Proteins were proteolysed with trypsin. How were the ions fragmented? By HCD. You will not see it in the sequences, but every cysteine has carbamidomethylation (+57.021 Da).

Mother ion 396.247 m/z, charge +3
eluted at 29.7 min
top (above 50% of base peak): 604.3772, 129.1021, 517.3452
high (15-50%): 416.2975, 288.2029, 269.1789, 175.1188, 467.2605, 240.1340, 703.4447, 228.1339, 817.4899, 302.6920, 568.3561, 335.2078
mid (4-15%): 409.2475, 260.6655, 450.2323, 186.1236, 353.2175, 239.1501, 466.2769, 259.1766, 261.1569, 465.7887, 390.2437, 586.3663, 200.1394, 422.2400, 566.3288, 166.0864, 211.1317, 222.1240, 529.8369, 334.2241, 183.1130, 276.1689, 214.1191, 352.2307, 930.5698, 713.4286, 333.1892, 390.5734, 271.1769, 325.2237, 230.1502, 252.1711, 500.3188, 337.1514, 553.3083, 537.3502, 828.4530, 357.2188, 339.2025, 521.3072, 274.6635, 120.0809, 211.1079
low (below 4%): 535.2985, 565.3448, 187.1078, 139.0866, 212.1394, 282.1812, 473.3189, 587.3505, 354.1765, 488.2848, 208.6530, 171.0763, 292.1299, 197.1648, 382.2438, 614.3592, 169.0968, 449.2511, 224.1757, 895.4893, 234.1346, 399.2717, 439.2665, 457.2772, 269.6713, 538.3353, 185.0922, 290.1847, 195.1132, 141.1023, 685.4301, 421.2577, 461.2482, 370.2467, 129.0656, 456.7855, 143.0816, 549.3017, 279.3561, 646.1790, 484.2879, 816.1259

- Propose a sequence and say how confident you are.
  QKLNVSTKLR, very strong

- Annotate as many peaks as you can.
  604.3772 y5, 517.3452 y4, 416.2975 y3, 288.2029 y2, 175.1188 y1, 467.2605 b4-NH3, 240.1340 b2-NH3, 703.4447 y6, 228.1339 int LN, 817.4899 y7, 302.6920 y5++, 409.2475 y7++, 186.1236 int NV-CO, 353.2175 b3-NH3, 239.1501 b2-H2O, 466.2769 b4-H2O, 259.1766 y4++, 465.7887 y8++, 390.2437 p-H2O+++, 586.3663 y5-H2O, 200.1394 y3-NH3++, 566.3288 b5-NH3, 529.8369 y9++, 214.1191 int NV, 930.5698 y8, 390.5734 p-NH3+++, 271.1769 y2-NH3, 230.1502 int TK, 500.3188 y4-NH3, 120.0809 b2-H2O++, 565.3448 b5-H2O, 187.1078 int VS, 212.1394 int TK-H2O, 587.3505 y5-NH3, 208.6530 y3++, 169.0968 int VS-H2O, 234.1346 b4-NH3++, 399.2717 y3-NH3, 457.2772 y8-NH3++, 685.4301 y6-H2O, 370.2467 b3, 456.7855 y8-H2O++, 484.2879 b4

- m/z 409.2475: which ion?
  m/z 409.2475 is assigned as y7++, that is, the last 7 residues (NVSTKLR), charge 2+.

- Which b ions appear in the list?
  b3 and b4.

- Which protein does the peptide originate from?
  Myosin-11 (MYH11, P35749), residues 1330 to 1339.